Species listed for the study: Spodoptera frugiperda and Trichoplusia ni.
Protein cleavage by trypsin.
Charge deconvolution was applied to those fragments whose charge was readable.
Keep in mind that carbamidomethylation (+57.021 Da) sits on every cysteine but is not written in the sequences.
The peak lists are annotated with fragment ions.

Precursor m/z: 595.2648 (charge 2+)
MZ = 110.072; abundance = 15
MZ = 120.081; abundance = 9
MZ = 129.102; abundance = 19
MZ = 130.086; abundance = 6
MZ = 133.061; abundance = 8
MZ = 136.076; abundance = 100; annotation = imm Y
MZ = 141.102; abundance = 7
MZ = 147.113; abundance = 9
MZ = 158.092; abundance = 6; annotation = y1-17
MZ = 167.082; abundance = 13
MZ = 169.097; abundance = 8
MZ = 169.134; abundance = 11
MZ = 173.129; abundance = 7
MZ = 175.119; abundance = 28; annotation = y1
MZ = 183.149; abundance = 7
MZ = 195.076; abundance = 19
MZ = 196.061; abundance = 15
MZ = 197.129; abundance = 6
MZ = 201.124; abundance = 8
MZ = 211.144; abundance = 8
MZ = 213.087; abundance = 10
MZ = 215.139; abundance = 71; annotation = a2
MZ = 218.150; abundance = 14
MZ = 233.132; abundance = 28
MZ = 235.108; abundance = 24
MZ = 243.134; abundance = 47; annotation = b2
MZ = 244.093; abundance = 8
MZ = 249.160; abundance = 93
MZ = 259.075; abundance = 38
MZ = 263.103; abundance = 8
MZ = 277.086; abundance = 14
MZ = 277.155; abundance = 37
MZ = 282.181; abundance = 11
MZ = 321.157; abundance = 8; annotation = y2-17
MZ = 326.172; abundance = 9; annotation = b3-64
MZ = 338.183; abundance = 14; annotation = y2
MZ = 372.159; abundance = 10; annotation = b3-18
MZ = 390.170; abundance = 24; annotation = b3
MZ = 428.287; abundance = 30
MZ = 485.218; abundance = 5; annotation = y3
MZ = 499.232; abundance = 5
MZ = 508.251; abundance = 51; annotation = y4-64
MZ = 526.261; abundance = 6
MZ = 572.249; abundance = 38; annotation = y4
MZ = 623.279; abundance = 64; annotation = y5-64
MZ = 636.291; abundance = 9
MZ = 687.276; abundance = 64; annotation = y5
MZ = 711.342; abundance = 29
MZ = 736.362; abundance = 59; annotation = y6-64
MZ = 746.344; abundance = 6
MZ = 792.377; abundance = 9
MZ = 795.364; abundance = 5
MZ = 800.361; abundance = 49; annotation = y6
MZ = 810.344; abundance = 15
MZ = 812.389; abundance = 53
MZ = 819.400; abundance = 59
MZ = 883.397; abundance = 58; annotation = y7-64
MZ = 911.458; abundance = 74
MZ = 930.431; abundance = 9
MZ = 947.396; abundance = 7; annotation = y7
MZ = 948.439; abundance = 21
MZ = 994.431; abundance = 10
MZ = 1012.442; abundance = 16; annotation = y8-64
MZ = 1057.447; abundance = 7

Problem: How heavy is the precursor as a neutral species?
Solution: 1188.515 Da. Working: subtract the proton mass 1.00728 from the m/z, then multiply by 2.

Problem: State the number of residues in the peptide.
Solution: It has 9 residues.

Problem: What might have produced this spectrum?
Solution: IEM[Oxidation]IDSM[Oxidation]YR (prob. 99%)

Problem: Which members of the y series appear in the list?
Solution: y1, y2, y3, y4, y5, y6 and y7.

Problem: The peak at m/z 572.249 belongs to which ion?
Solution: Assignment for m/z 572.249: y4, i.e. the last 4 residues (SMYR), charge 1+.

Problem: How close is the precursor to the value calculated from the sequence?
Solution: Calculated m/z 595.2650 implies an error of -0.4 ppm.